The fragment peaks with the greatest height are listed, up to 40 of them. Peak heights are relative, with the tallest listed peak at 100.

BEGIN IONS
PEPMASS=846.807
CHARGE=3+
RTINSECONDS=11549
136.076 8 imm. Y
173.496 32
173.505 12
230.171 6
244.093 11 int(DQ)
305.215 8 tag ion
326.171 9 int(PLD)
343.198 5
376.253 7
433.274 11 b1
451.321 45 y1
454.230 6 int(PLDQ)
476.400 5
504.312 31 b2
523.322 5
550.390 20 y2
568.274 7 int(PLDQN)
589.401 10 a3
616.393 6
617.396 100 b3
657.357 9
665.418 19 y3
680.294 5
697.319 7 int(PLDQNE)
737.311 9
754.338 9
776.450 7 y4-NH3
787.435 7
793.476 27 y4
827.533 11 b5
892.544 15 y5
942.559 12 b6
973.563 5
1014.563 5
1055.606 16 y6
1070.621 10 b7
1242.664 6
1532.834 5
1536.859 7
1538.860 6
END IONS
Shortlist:
1. [TMTpro]-QAIPLDQNEGIYVQDVK[TMTpro]: 0.99
Modified residues: a TMTpro tag on the N-terminus and a TMTpro tag on K17 | Calculated mass: 2537.3986 Da | Protein: Major vault protein (Mvp, Q9EQK5) | Protein positions: 378-394 | Observed mass: 2537.399 Da | Order not fixed by the main ion series: P4-L5, N8-I11

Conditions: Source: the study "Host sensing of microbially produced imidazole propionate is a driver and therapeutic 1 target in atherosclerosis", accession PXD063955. This sample is of Mus musculus origin. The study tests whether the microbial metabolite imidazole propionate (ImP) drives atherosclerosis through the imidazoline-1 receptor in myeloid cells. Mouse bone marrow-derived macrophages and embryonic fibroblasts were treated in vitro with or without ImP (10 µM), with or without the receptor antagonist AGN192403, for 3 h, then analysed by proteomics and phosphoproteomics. The proteins were cleaved with trypsin. Fragmentation by HCD; spectra measured on Orbitrap Fusion.